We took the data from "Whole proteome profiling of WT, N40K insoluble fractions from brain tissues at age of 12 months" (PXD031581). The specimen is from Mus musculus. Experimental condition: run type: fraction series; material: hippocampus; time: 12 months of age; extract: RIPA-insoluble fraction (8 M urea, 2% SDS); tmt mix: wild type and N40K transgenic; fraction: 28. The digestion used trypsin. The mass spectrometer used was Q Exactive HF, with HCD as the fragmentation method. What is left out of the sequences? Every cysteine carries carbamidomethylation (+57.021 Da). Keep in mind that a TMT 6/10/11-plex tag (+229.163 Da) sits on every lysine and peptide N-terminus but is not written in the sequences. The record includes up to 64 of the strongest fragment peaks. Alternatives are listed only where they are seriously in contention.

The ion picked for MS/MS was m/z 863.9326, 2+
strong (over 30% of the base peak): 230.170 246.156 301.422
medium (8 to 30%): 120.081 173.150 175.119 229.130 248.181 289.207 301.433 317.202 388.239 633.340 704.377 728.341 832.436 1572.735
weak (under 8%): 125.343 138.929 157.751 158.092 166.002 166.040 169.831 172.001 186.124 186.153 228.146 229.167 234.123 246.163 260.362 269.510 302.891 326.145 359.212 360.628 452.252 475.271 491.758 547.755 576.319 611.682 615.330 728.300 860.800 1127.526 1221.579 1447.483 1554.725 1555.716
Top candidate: SASTGAQTFQSADAR [0.99]
Mods: only the fixed ones | Monoisotopic mass: 1725.8485 Da | Mass error: +1.3 ppm | Intensity explained: 61% | Backbone bonds with an ion: 9 of 14 | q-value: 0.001 | Observed mass: 1725.851 Da
Fragment ions: Imm-F = 120.081; y1-NH3 = 158.092; y1 = 175.119; y2-H2O = 228.146; y2-NH3 = 229.130; intact tag = 230.170; y2 = 246.156; a1 = 289.207; b1 = 317.202; b2 = 388.239; b3 = 475.271; b4 = 576.319; b5-H2O = 615.330; b5 = 633.340; b6 = 704.377; b7 = 832.436